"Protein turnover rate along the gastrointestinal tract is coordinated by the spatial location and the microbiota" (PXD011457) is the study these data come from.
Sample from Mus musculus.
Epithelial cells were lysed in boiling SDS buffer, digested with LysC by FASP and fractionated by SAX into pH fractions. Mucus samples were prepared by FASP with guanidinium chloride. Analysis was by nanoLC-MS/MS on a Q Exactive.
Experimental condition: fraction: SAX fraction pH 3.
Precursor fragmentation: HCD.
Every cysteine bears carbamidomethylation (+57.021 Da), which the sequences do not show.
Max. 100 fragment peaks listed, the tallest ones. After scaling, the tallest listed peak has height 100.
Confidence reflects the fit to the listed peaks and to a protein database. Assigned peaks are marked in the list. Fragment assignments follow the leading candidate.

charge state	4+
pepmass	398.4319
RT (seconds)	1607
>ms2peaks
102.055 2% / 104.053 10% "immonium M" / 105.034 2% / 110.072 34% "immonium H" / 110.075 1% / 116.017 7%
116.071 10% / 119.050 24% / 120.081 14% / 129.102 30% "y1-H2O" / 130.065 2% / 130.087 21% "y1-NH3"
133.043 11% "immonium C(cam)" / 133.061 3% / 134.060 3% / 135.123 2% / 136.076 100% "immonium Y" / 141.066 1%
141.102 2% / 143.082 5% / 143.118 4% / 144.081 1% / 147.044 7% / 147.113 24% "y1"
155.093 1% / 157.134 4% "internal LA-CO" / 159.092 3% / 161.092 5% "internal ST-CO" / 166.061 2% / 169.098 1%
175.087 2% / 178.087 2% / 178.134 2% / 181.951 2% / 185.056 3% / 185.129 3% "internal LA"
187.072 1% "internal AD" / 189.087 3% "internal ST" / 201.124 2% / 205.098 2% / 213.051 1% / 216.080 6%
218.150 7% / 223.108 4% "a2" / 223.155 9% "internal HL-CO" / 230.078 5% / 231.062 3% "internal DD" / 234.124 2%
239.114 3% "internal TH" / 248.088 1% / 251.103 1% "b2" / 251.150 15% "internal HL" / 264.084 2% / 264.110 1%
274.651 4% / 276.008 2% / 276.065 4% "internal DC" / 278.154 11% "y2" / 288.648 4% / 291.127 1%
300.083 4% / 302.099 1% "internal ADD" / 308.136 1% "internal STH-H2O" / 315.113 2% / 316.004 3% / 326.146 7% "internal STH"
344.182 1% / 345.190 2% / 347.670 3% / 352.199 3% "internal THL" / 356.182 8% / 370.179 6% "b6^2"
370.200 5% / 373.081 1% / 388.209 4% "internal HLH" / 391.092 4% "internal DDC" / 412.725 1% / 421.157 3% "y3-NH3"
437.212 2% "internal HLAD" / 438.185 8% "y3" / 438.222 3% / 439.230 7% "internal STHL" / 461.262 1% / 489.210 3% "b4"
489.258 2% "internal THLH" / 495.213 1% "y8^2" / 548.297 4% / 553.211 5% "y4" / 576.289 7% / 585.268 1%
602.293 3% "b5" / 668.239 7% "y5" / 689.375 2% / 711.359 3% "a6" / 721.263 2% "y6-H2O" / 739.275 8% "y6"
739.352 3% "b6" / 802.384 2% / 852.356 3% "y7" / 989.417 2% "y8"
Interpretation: YSTHLHLADDCMK
Chance of being right: 99%
PTMs: only the fixed ones; Calculated mass: 1589.6966 Da; Precursor mass error: +1.2 ppm; Species: Mus musculus; Neutral mass: 1589.698 Da